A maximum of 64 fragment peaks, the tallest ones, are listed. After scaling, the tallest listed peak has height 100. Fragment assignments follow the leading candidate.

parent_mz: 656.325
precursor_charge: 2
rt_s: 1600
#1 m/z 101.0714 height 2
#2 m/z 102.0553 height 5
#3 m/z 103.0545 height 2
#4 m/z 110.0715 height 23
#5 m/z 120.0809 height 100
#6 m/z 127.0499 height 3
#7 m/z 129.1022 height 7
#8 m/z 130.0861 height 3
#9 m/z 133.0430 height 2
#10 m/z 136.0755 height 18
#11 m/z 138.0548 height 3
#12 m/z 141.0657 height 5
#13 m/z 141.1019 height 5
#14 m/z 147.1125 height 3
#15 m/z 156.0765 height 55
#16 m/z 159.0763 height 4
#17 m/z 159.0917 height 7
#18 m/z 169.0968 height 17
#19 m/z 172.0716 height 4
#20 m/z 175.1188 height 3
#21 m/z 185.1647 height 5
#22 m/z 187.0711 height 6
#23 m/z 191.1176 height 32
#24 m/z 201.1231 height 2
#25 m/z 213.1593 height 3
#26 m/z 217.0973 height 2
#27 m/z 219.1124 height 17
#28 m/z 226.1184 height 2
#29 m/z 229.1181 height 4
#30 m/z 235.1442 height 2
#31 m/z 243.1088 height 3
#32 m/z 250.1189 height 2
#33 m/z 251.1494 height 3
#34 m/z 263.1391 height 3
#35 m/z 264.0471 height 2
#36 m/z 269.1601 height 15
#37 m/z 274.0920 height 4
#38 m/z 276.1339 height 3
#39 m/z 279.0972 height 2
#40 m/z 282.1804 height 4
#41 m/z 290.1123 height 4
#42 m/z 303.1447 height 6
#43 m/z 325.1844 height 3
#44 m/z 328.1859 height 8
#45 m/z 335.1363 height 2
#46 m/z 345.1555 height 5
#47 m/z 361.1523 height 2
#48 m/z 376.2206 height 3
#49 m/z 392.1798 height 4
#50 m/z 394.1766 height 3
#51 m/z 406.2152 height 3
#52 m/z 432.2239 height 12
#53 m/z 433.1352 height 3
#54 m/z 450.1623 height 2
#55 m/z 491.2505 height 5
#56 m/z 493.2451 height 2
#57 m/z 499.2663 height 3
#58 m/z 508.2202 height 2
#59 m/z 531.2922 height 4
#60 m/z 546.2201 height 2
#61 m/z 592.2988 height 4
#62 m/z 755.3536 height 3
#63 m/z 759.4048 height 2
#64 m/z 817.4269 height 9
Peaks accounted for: [(156.0765, "y1 +H"), (269.1601, "y2 +L"), (432.2239, "y3 +Y"), (531.2922, "y4 +V"), (759.4048, "y6 +DL"), (219.1124, "b2 +FA"), (276.1339, "b3 +G"), (251.1494, "y2-H2O"), (191.1176, "a2"), (172.0716, "int GN"), (185.1647, "int LV-CO"), (201.1231, "int DL-CO"), (213.1593, "int LV"), (229.1181, "int DL"), (235.1442, "int VY-CO"), (243.1088, "int AGN"), (263.1391, "int VY"), (279.0972, "int YD"), (328.1859, "int DLV"), (335.1363, "int GNY"), (376.2206, "int LVY"), (392.1798, "int YDL"), (450.1623, "int GNYD"), (491.2505, "int YDLV"), (110.0715, "immonium H"), (120.0809, "immonium F"), (136.0755, "immonium Y")]
Peptide candidates: {"FAGNYDLVYLH": "almost certain"}
Calculated mass: 1310.6295 Da; Matched intensity: 69%; Protein: Uromodulin (UMOD, P07911); Organism: Homo sapiens; Neutral mass: 1310.635 Da; Order taken from the database: F1-A2, N4-Y5, D6-L7

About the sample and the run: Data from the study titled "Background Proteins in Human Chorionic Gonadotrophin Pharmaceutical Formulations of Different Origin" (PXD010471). Source organism: Homo sapiens. The digesting enzyme was trypsin. The measurements used Q Exactive as the mass spectrometer and HCD for fragmentation.